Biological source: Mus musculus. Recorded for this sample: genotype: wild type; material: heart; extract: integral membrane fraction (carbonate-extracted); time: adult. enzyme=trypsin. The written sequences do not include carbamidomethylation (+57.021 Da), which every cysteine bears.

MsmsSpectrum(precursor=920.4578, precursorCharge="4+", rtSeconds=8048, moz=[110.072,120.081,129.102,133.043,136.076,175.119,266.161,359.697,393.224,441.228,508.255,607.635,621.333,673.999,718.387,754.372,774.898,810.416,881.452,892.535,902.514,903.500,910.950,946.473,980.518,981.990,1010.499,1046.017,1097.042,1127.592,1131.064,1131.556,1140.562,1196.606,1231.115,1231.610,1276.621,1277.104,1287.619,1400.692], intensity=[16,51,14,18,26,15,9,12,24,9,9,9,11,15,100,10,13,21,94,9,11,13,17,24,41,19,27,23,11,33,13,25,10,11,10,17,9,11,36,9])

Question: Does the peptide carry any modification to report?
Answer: No, none to report.

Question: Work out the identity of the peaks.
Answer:
ion	m/z
y1	175.119
y3	393.224
y4	508.255
y5	621.333
y6	718.387
y6^2	359.697
y7	881.452
y7^2	441.228
y8	980.518
y9	1127.592
y10	1287.619
y11	1400.692
b2	266.161
b12^2	774.898
b13^2	810.416
b16^2	910.950
b16^3	607.635
b17^2	946.473
b18^2	981.990
b19^2	1010.499
b19^3	673.999
b20^2	1046.017
b23^2	1196.606
b24^2	1276.621
b22-H2O^2	1131.064
b22-NH3^2	1131.556
H immonium	110.072
F immonium	120.081
C(cam) immonium	133.043
Y immonium	136.076

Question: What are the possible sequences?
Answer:
1. HKQFWRYFAGNLASGGAAGATSLCFVYPLDFAR (0.99)

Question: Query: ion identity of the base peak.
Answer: m/z 718.387 represents y6, namely the last 6 residues (PLDFAR), charge 1+.

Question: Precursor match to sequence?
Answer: The calculated value is m/z 920.4570, and the resulting error is +0.8 ppm.

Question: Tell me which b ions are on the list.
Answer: b2, b12, b13, b16, b17, b18, b19, b20, b23 and b24.